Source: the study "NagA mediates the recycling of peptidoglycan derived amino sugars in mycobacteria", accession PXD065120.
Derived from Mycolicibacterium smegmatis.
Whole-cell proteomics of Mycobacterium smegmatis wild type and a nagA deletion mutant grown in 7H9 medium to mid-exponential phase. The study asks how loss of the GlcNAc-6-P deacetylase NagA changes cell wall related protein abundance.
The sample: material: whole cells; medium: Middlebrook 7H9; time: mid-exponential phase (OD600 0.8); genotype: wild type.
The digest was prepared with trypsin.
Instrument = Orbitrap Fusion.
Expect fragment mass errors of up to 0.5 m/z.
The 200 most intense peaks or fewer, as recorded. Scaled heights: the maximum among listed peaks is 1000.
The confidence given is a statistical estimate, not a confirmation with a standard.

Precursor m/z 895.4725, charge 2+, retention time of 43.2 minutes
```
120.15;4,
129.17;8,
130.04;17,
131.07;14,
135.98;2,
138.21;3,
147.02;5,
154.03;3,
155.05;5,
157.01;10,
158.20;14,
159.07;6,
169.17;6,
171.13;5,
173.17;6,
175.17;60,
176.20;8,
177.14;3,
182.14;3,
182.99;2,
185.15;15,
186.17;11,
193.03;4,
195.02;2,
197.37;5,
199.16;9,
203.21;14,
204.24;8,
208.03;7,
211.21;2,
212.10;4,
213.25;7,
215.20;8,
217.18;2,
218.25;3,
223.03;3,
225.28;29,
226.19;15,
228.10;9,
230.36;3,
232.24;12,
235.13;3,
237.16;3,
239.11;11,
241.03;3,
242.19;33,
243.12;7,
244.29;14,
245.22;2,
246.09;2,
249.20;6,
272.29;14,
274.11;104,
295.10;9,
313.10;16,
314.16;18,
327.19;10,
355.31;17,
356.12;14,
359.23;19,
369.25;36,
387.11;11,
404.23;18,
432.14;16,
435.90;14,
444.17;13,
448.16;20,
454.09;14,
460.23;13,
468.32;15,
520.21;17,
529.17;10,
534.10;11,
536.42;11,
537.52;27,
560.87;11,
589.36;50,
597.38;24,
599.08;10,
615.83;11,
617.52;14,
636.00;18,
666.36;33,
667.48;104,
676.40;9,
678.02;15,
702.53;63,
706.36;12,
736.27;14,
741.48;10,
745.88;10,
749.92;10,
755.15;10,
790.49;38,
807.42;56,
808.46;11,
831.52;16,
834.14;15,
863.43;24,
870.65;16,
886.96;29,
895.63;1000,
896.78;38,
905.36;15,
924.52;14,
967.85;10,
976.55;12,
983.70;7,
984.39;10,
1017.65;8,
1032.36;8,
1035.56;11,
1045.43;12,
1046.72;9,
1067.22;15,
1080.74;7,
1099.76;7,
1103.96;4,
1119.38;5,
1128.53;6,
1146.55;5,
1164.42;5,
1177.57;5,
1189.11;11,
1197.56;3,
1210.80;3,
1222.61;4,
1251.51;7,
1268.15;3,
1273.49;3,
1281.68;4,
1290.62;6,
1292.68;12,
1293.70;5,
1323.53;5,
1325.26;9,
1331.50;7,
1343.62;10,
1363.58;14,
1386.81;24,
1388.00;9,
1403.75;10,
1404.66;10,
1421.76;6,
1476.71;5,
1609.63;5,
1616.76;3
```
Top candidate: MAALPEQIEPGAGRPPR (high)
Formula: C77H128N24O23S | Calculated mass: 1788.9305 Da | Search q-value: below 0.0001 | Protein: Luciferase-like domain-containing protein (MSMEI_0725, I7F6J0) | Position in protein: 134-150 | Neutral mass: 1788.930 Da
Ions assigned:
- b3, 274.11
- y13^2, 702.53
- y8, 807.42
- y11^2, 589.36
- y3, 369.25
- y13-NH3, 1386.81
- a4, 359.23
- y8^2, 404.23
- b2-H2O, 185.15
- b2, 203.21
- y2, 272.29
- y8 13C, 808.46
- b4, 387.11
- y13, 1403.75
- b7, 741.48
- y13-NH3 13C, 1388.00
- b10, 1080.74
- b14, 1421.76
- y11, 1177.57
- a3, 246.09